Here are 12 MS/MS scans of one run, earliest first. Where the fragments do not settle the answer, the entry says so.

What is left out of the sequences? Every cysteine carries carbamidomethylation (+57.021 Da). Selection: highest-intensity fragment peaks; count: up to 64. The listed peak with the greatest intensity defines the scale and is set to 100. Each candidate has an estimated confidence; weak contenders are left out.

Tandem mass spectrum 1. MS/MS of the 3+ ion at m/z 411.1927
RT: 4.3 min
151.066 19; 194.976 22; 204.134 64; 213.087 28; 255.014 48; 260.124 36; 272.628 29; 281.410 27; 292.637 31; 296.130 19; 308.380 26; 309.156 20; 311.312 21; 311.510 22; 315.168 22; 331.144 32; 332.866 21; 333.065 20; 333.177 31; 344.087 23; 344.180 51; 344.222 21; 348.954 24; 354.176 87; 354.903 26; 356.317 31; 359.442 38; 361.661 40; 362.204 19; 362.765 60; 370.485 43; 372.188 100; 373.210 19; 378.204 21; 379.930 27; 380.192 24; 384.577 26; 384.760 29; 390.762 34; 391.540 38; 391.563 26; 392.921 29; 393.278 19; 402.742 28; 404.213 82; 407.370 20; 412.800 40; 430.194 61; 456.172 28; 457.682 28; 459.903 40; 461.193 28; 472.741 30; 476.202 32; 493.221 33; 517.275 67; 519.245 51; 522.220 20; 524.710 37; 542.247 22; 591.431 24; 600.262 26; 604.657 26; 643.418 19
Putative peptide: EK[GG]PDQDAEGK selected as M+1 (confident)
Molecular formula: C49H79N15O22 | Monoisotopic mass: 1229.5524 Da | Bond coverage: 6 of 9 | Organism: Homo sapiens
Fragment matches:
  204.134 y2
  260.124 y5(2+)
  292.637 b4(2+)
  315.168 y3-H2O
  333.177 y3
  354.176 b2-H2O
  372.188 b2
  404.213 y4
  430.194 y8(2+)
  456.172 internal PDQD
  519.245 y5

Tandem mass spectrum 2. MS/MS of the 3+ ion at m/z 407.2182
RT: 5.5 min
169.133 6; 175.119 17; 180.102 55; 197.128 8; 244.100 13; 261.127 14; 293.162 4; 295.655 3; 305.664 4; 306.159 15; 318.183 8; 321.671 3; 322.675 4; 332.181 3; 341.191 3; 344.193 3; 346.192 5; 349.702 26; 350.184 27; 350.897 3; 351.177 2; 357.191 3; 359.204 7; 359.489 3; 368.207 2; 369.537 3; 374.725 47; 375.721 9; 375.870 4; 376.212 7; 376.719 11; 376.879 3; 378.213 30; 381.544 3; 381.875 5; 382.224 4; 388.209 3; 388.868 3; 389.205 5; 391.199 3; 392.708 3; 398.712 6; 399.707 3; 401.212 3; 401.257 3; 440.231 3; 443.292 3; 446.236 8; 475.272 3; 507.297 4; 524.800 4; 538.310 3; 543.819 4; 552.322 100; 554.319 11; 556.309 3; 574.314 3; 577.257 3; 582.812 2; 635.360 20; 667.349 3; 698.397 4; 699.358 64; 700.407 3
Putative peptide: no reliable match

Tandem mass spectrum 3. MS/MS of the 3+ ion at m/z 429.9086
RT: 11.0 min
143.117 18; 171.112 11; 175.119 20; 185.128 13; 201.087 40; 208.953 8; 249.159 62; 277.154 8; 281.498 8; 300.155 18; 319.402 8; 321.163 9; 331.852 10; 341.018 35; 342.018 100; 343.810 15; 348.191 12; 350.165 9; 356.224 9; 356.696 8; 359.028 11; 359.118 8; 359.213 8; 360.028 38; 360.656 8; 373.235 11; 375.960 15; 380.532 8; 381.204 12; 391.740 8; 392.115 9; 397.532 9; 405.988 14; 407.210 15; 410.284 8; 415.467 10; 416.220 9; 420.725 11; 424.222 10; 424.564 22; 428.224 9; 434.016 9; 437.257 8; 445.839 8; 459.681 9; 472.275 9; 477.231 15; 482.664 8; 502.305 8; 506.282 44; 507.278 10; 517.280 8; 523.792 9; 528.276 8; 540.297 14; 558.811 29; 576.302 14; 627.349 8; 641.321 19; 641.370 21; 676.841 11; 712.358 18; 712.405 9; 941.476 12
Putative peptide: no confident match

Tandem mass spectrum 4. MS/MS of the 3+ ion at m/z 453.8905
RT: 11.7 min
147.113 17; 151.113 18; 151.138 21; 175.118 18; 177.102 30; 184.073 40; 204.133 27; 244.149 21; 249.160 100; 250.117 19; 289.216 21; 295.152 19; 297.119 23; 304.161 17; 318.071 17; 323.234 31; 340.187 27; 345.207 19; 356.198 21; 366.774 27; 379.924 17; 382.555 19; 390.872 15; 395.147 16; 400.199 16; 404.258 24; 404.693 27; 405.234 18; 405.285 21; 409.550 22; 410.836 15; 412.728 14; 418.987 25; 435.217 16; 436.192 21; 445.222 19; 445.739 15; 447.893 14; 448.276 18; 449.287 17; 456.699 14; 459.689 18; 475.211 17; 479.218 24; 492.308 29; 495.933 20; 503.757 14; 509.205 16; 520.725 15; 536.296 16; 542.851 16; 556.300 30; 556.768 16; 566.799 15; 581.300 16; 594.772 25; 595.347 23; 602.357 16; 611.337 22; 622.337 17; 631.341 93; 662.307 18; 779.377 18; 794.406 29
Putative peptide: GK[GG]DGYNYTLSK (doubtful)
Fragment matches:
  147.113 y1
  447.893 p-H2O(3+)
  448.276 y4
  456.699 b7(2+)
  611.337 y5

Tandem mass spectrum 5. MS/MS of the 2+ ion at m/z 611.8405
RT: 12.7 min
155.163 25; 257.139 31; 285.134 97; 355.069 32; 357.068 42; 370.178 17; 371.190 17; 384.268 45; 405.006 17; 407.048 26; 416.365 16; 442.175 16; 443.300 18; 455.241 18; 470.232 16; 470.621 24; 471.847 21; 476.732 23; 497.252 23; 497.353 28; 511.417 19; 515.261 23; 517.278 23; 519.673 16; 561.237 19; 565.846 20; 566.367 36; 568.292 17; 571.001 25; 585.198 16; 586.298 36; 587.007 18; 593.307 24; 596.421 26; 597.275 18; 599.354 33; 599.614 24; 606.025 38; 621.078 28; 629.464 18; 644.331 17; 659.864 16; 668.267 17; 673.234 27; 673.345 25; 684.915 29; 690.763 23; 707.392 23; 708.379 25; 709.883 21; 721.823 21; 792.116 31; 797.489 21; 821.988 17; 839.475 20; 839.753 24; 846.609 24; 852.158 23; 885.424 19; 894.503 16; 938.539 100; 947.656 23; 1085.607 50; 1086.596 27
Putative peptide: HFVALSTNTTK[Label:2H(4)] (tentative)
Fragment matches:
  257.139 a2
  285.134 b2
  455.241 b4
  839.475 y8
  938.539 y9
  1085.607 y10

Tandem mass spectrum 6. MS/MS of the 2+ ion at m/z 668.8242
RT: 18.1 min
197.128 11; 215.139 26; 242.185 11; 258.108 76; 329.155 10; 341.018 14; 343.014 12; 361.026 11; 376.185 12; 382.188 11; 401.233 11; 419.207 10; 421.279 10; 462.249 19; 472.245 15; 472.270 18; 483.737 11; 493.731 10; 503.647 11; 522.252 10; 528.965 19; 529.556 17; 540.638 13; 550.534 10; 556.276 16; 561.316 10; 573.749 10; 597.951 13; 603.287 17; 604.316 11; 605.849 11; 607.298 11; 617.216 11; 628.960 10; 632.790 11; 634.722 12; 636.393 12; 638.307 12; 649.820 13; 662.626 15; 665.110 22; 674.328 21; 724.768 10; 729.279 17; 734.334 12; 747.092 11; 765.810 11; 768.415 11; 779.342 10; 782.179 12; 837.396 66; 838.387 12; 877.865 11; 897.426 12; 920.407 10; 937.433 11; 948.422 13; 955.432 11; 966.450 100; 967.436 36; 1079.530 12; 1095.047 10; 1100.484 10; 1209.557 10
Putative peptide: GAEIEYAMAYSK[Label:2H(4)] (confident)
Molecular formula: C59H85[2H]4N13O20S | Monoisotopic mass: 1335.6319 Da | Precursor error: +1.5 ppm | Bond coverage: 6 of 11 | Organism: Homo sapiens
Fragment matches:
  258.108 b3
  401.233 y3
  419.207 y7(2+)
  472.270 y4
  734.334 b7
  966.450 y8
  1079.530 y9

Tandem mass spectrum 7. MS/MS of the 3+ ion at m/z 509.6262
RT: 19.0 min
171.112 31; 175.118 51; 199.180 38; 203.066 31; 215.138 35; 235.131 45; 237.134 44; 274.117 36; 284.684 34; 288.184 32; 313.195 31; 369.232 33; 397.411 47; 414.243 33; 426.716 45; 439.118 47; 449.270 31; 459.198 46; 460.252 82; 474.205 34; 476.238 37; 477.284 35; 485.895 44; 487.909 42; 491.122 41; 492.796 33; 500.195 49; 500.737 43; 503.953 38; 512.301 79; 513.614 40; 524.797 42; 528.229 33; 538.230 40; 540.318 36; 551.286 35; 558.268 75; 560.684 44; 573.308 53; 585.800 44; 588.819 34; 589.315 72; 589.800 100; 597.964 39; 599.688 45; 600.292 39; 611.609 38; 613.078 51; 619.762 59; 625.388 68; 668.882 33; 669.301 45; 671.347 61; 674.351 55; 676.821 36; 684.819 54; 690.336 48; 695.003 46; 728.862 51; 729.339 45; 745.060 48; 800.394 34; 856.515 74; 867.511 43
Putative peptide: HTGYVIELQHVVK[Label:2H(4)] (doubtful)
Fragment matches:
  459.198 b4
  503.953 p-NH3(3+)
  558.268 b5
  589.800 b10(2+)
  671.347 b6
  800.394 b7
  856.515 y7

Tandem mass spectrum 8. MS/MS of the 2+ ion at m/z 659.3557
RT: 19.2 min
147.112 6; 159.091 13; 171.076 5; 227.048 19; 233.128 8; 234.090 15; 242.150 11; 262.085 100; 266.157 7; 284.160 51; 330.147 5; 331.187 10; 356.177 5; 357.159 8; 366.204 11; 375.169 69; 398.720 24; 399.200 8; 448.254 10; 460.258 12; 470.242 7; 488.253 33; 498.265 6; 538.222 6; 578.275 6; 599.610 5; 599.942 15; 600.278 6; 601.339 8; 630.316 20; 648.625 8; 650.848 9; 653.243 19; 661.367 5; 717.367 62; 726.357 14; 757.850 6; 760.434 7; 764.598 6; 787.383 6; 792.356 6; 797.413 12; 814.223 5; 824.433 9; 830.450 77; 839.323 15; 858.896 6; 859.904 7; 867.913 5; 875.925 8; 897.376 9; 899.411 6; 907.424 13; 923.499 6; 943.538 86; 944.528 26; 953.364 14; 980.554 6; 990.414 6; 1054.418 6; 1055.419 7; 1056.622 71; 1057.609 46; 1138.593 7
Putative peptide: TCLLISYTTNK[Label:2H(4)] (leaning)
Fragment matches:
  234.090 a2
  262.085 b2
  357.159 b3-H2O
  375.169 b3
  460.258 a4
  470.242 b4-H2O
  488.253 b4
  601.339 b5
  717.367 y6
  830.450 y7
  943.538 y8
  1056.622 y9

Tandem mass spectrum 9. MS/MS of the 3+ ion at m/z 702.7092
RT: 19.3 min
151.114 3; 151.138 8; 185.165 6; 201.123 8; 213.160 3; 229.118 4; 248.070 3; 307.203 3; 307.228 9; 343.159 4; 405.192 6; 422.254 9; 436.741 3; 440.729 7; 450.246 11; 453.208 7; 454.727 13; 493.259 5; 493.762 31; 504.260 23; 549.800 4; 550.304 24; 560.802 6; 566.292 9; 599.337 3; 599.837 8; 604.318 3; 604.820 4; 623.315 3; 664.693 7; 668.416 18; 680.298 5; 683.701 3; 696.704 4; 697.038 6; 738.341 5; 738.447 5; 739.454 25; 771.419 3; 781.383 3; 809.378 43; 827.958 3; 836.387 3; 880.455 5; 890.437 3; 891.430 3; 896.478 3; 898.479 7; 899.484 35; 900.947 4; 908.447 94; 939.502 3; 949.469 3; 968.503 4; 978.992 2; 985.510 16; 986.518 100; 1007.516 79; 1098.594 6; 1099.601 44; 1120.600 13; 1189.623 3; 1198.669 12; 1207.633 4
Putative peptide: unassigned

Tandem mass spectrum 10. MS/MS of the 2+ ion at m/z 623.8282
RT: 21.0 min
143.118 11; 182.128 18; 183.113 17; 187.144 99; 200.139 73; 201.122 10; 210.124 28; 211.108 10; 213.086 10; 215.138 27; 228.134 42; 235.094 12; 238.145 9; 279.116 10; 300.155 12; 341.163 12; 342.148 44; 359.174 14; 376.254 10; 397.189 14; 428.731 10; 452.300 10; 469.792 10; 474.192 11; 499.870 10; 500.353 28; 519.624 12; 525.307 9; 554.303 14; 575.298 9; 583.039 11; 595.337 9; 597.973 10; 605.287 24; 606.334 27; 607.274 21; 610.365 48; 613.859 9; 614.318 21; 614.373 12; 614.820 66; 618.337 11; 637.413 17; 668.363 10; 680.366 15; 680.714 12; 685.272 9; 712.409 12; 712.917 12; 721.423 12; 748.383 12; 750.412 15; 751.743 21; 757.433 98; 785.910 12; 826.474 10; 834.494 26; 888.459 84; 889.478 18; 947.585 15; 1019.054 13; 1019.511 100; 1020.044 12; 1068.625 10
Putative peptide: QVMMFSATLSK[Label:2H(4)] (confident)
Molecular formula: C54H87[2H]4N13O16S2 | Monoisotopic mass: 1245.6399 Da | Precursor error: +1.5 ppm | Bond coverage: 5 of 10 | Organism: Homo sapiens
Fragment matches:
  200.139 a2
  210.124 b2-H2O
  211.108 b2-NH3
  228.134 b2
  341.163 b3-H2O
  342.148 b3-NH3
  359.174 b3
  452.300 y4
  610.365 y6
  614.820 p-H2O(2+)
  757.433 y7
  888.459 y8
  1019.511 y9

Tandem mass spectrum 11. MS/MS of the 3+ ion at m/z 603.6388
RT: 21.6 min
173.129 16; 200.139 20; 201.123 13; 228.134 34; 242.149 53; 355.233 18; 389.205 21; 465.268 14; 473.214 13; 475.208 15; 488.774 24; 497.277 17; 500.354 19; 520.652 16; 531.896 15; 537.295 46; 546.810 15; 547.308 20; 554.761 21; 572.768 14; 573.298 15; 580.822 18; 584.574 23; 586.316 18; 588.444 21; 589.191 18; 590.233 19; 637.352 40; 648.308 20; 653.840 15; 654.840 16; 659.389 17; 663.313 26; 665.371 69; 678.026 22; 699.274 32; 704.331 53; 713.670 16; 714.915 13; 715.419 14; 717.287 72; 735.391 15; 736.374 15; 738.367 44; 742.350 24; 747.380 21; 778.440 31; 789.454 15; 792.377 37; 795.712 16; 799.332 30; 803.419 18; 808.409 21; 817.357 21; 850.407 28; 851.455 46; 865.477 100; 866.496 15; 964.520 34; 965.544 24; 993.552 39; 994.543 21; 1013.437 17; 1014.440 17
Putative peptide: QAEMEGAVQSIQGELSK[Label:2H(4)] (tentative)
Fragment matches:
  228.134 internal GAV
  488.774 y9-NH3(2+)
  497.277 y9(2+)
  546.810 y10(2+)
  547.308 y10(2+) isotope
  665.371 y6
  699.274 b7-H2O
  717.287 b7
  799.332 b8-NH3
  865.477 y8
  993.552 y9
  1013.437 b10-H2O
  1014.440 b10-H2O isotope

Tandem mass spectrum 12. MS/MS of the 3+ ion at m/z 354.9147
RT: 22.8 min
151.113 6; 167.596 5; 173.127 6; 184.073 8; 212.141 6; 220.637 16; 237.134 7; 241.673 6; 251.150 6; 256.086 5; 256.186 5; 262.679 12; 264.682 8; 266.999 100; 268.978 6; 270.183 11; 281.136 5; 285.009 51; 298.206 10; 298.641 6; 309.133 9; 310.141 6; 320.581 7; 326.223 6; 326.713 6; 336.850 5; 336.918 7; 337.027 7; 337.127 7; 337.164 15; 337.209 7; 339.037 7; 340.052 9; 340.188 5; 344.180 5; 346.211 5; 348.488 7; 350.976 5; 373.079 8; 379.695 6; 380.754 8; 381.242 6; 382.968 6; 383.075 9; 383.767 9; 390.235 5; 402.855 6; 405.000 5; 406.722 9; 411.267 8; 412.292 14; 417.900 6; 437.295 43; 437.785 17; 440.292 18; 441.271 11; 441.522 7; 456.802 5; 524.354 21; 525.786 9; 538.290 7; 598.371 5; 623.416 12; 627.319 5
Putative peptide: GK[Label:2H(4)]LHVLLFK[Label:2H(4)] (tentative)
Fragment matches:
  270.183 b5(2+)
  298.206 y2
  380.754 y6(2+)
  437.295 y7(2+)
  440.292 b4
  456.802 b8(2+)

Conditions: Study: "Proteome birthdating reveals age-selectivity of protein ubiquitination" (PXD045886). Organism(s): Homo sapiens. Sample conditions: treatment: vehicle (DMSO). Protease for the digest: trypsin. The instrument was Orbitrap Fusion Lumos, and the fragmentation method was HCD.